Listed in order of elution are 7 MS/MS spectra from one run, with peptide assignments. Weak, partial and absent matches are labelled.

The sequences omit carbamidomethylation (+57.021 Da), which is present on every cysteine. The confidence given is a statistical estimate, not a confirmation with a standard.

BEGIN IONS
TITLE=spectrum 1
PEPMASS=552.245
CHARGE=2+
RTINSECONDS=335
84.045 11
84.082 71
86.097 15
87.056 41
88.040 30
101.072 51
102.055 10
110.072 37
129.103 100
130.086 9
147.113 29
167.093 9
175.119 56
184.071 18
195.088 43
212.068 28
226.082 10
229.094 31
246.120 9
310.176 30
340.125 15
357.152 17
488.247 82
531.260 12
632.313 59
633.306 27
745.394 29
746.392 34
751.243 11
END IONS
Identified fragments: no assignments
Proposed sequence: no confident match

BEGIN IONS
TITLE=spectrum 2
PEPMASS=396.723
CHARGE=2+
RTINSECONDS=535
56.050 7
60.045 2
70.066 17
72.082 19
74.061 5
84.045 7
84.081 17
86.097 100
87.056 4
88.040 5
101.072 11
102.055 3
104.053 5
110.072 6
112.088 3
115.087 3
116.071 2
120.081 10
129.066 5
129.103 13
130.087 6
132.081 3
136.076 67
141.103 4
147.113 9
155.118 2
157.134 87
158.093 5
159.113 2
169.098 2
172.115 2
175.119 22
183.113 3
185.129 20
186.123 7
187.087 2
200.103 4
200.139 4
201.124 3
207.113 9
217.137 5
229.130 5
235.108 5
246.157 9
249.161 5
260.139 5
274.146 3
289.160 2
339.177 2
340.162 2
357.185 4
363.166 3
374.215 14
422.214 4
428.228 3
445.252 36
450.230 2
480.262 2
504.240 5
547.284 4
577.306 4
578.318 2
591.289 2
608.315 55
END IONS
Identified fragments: no assignments
Proposed sequence: unknown

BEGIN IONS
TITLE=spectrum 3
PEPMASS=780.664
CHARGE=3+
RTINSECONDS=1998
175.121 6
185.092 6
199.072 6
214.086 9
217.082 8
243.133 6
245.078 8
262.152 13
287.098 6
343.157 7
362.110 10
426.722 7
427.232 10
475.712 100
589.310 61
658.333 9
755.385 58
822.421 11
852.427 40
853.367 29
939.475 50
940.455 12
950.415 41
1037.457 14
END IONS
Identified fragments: no assignments
Proposed sequence: unidentified

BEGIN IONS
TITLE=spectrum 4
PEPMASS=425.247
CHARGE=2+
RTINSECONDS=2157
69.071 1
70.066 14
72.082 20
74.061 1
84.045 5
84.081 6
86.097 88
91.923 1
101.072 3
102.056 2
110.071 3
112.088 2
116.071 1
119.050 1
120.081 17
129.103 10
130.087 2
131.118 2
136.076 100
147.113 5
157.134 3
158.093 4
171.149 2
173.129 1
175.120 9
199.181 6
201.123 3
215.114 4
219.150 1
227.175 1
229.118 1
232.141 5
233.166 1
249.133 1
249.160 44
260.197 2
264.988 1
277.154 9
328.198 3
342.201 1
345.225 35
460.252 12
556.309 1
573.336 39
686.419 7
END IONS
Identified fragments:
m/z 136.076: imm. Y
m/z 86.097: imm. L/I
m/z 249.160: a2
m/z 573.336: y5
m/z 460.252: y4
m/z 129.103: y1-H2O
m/z 277.154: b2
m/z 686.419: y6
m/z 199.181: int LL-CO
m/z 84.081: imm. K-NH3
m/z 84.045: imm. Q-NH3
m/z 147.113: y1
m/z 101.072: imm. Q
m/z 130.087: y1-NH3
m/z 556.309: y5-NH3
m/z 227.175: int LL
Proposed sequence: YLLQANK, probability 65%

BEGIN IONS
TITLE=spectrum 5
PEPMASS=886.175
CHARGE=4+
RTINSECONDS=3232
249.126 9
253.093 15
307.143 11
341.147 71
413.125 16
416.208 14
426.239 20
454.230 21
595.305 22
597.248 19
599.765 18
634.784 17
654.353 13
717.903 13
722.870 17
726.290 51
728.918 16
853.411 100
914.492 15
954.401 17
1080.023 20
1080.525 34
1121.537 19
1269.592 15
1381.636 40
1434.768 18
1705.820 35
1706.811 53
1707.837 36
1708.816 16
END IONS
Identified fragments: no assignments
Proposed sequence: unassigned

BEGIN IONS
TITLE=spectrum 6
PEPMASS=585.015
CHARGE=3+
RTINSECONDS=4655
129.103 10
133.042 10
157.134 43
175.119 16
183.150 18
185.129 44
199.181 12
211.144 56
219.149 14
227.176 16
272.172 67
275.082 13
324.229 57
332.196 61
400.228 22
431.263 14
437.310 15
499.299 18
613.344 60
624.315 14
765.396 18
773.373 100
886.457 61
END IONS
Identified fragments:
m/z 272.172: y2
m/z 324.229: b3
m/z 499.299: y4
m/z 227.176: b2
m/z 175.119: y1
m/z 199.181: a2
Proposed sequence: LIPGM[Oxidation]SIKAQKANLPR, probability 50%

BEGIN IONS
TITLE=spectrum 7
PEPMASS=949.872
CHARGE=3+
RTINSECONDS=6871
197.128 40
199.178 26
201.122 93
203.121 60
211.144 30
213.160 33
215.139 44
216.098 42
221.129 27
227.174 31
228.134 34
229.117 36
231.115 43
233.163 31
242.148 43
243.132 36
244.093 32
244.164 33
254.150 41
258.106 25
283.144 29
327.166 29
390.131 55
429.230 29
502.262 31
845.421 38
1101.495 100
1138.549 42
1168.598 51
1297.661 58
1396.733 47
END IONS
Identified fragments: no assignments
Proposed sequence: unidentified

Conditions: The biological material was derived from Mus musculus. The study asks how glucose availability shapes the cargo of extracellular vesicles released by gastric cancer cells. GAN-KP mouse gastric cancer cells were cultured in normal glucose, high glucose or long-term high glucose (a model of chronic diabetes), and EVs from the conditioned media were profiled by proteomics and transcriptomics. Experimental condition: strain: GAN-KP gastric cancer cells; material: extracellular vesicles from conditioned medium. The proteins were cleaved with trypsin. MS/MS acquired on Q Exactive.